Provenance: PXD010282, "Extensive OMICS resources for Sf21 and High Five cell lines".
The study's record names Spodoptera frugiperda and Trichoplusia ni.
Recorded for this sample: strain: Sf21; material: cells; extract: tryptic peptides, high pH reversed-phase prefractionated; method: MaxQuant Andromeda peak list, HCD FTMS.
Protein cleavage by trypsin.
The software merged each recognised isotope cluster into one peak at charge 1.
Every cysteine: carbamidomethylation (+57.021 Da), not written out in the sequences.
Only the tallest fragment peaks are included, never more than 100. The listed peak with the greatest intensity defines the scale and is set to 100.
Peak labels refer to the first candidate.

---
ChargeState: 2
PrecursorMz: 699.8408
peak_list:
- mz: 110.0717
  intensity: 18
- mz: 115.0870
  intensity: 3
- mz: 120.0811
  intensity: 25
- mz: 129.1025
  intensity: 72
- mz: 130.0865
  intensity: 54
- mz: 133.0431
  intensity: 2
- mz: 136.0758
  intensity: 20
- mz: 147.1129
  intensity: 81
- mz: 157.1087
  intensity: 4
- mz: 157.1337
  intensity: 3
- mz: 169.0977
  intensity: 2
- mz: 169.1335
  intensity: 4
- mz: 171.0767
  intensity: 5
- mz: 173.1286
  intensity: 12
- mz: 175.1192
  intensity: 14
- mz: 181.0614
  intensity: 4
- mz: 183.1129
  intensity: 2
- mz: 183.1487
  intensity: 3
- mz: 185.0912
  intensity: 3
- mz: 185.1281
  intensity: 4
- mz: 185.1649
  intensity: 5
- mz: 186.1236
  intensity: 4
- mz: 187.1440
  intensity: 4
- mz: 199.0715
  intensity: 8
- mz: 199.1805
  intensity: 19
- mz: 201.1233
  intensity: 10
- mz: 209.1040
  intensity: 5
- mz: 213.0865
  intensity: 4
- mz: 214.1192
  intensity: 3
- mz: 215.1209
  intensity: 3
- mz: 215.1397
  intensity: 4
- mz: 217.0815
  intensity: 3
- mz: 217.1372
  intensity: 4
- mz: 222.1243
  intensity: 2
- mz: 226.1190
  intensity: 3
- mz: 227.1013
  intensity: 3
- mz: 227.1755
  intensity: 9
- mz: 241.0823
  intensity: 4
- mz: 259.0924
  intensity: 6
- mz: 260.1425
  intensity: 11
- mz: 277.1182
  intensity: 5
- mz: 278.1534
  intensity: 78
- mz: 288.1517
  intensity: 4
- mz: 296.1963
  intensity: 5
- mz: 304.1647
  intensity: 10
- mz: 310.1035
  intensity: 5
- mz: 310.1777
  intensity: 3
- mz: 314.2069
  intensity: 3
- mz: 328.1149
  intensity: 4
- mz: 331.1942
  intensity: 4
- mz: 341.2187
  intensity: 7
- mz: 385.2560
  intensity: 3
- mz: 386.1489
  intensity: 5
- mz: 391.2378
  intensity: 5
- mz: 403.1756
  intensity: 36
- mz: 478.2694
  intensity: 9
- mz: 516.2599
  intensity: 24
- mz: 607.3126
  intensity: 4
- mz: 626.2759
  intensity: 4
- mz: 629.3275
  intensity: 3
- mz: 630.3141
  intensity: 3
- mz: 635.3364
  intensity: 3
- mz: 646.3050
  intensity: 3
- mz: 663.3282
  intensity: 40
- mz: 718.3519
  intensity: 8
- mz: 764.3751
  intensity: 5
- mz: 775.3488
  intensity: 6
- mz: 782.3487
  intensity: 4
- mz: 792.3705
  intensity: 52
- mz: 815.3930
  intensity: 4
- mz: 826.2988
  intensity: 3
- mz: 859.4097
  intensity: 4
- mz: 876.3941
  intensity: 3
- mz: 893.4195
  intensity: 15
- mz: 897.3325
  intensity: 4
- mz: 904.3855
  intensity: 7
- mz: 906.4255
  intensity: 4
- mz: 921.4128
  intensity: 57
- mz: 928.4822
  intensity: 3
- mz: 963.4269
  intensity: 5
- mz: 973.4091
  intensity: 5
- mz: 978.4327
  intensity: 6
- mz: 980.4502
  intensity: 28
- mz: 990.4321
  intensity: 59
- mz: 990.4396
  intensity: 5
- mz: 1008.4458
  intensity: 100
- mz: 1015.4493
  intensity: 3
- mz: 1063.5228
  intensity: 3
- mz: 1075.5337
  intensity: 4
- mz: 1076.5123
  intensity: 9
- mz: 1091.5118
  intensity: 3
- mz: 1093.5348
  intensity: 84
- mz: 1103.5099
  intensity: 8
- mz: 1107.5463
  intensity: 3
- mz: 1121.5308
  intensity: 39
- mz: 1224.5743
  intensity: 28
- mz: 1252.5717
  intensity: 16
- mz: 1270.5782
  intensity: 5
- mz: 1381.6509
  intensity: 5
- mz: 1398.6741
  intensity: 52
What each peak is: {"147.1129": "y1", "278.1534": "y2", "391.2378": "y3", "478.2694": "y4", "607.3126": "y5", "288.1517": "b2", "403.1756": "b3", "516.2599": "b4", "663.3282": "b5", "792.3705": "b6", "921.4128": "b7", "1008.4458": "b8", "1121.5308": "b9", "1252.5717": "b10", "129.1025": "y1-H2O", "130.0865": "y1-NH3", "260.1425": "y2-H2O", "1224.5743": "y10-H2O", "386.1489": "b3-NH3", "646.3050": "b5-NH3", "775.3488": "b6-NH3", "904.3855": "b7-NH3", "990.4321": "b8-H2O", "1103.5099": "b9-H2O", "635.3364": "a5", "764.3751": "a6", "893.4195": "a7", "980.4502": "a8", "1093.5348": "a9", "1398.6741": "precursor", "173.1286": "SI-CO internal", "183.1129": "SI-H2O internal", "199.0715": "ES-H2O internal", "201.1233": "SI internal", "217.0815": "ES internal", "241.0823": "EE-H2O internal", "259.0924": "EE internal", "277.1182": "FE internal", "120.0811": "imm. F"}
Assignment: RMDIFEESIMK
How sure: confident, 99%
PTMs: none; Chemical formula: C60H99N15O19S2; Monoisotopic mass: 1397.6683 Da; Error: -0.9 ppm; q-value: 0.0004; Protein match: 26S proteasome non-ATPase regulatory subunit 1 (LOC118267453, A0A2H1W0Q6); Observed mass: 1397.667 Da; Residues whose order the peaks leave open: R1-M2